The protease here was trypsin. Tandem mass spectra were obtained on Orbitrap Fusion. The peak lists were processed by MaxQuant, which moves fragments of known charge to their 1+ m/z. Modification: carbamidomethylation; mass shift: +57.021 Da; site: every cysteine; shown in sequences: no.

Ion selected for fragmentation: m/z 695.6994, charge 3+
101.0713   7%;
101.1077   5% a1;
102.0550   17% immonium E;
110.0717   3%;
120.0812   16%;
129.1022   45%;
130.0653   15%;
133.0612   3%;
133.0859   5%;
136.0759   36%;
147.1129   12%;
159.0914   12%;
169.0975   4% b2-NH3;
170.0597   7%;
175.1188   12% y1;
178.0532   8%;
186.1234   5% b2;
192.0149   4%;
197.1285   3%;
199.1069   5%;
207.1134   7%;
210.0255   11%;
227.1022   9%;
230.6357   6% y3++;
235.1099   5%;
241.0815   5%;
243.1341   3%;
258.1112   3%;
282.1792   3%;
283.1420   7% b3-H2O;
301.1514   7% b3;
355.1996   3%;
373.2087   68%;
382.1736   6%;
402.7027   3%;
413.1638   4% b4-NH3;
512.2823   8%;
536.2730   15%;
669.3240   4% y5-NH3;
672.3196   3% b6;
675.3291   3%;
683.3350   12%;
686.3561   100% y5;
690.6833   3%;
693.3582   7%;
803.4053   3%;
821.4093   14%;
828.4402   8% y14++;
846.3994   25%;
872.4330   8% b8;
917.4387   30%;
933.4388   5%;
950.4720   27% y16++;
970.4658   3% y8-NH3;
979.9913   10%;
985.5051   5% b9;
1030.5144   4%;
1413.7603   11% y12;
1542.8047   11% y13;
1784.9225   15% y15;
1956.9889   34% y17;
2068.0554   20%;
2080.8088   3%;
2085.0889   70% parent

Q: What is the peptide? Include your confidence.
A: KGDELETVILSVDPERER
Chance of being right: 0.99

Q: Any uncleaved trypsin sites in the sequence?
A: The enzyme failed to cut after K1 and R16, giving a count of 2.

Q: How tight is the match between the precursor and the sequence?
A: The mass error is +0.7 ppm, as the calculated m/z is 695.6989.

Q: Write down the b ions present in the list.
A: b2, b3, b6, b8 and b9.